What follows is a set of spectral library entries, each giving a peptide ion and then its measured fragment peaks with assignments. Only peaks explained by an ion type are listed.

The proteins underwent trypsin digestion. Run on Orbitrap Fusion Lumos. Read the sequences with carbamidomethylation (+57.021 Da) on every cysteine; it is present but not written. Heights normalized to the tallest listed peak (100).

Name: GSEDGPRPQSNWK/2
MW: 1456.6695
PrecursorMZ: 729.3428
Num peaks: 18
102.054 13 Imm-E
127.050 12 b2-H2O
129.102 42 y1-H2O
130.086 30 y1-NH3
147.112 41 y1
159.092 88 Imm-W
256.093 13 b3-H2O
316.166 11 y2-NH3
333.191 31 y2
534.265 11 y4
759.379 29 y6
924.419 24 b9
1011.448 15 b10
1069.557 19 y9
1097.494 19 a11
1125.490 100 b11
1283.569 27 a12
1311.573 13 b12
Assignment confidence: secure, 99%

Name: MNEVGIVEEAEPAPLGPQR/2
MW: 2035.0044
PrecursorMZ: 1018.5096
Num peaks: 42
104.052 5 Imm-M
175.117 4 y1
226.080 3 int NE-H2O
229.063 5 b2-NH3
229.117 3 int EV
244.092 11 int NE
246.090 24 b2
270.180 4 int VGI
325.150 3 int NEV-H2O
343.160 7 int NEV
358.106 8 b3-NH3
375.132 35 b3
383.202 4 y3-NH3
399.222 3 int EVGI
400.181 5 int NEVG
400.229 7 y3
440.224 5 y4-NH3
457.178 3 b4-NH3
457.250 11 y4
474.199 4 b4
514.194 5 b5-NH3
531.223 7 b5
616.309 4 a6
626.301 2 b6-H2O
627.280 4 b6-NH3
644.304 4 b6
650.358 10 y6-NH3
667.388 29 y6
726.348 2 b7-NH3
738.425 3 y7
818.454 9 y8-NH3
835.477 100 y8
946.504 3 y9-H2O
964.516 20 y9
1035.554 32 y10
1146.581 4 y11-H2O
1164.593 29 y11
1275.626 5 y12-H2O
1293.642 37 y12
1392.708 67 y13
1505.790 5 y14
1562.816 24 y15
Assignment confidence: secure, 99%